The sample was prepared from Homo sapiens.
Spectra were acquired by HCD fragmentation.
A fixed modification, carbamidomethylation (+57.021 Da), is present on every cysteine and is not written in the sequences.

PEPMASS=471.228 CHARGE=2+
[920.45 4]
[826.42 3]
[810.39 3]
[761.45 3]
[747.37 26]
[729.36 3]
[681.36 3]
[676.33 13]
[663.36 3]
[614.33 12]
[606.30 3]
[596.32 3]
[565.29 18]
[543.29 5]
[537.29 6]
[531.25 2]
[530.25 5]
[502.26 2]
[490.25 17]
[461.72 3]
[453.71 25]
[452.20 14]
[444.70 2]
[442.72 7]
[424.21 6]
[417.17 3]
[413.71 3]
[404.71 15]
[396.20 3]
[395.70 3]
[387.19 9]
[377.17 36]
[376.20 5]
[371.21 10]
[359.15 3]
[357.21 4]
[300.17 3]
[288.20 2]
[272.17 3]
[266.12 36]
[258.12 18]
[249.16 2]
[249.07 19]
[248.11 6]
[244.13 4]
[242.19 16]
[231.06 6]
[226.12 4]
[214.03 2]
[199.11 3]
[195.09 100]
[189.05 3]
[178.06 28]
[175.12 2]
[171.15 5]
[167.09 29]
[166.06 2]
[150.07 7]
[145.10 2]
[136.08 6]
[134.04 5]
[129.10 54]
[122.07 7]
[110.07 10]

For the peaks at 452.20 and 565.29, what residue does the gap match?
Gap 113.09: leucine or isoleucine (L/I), residue mass 113.08.

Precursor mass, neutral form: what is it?
Applying (m/z − 1.00728) × 2 yields 940.441 Da.

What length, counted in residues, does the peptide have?
8 amino acid residues.

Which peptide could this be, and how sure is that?
GHAWLKDD
Confidence: 0.99

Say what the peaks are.
110.07 Imm-H, 134.04 y1, 167.09 a2, 195.09 b2, 231.06 y2-H2O, 242.19 int(LK), 244.13 int(KD), 248.11 b3-H2O, 249.07 y2, 258.12 int(AW), 266.12 b3, 272.17 int(WL-CO), 300.17 int(WL), 357.21 int(LKD), 371.21 int(AWL), 377.17 y3, 395.70 b7-H2O²⁺, 396.20 b7-NH3²⁺, 404.71 b7²⁺, 424.21 a4, 442.72 y7²⁺, 452.20 b4, 490.25 y4, 537.29 a5, 543.29 int(WLKD), 565.29 b5, 676.33 y5, 729.36 y6-H2O, 747.37 y6

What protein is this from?
RUN and FYVE domain-containing protein 1 (RUFY1, Q96T51), residues 636 to 643.

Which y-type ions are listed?
y1, y2, y3, y4, y5, y6 and y7.

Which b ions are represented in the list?
b2, b3, b4, b5 and b7.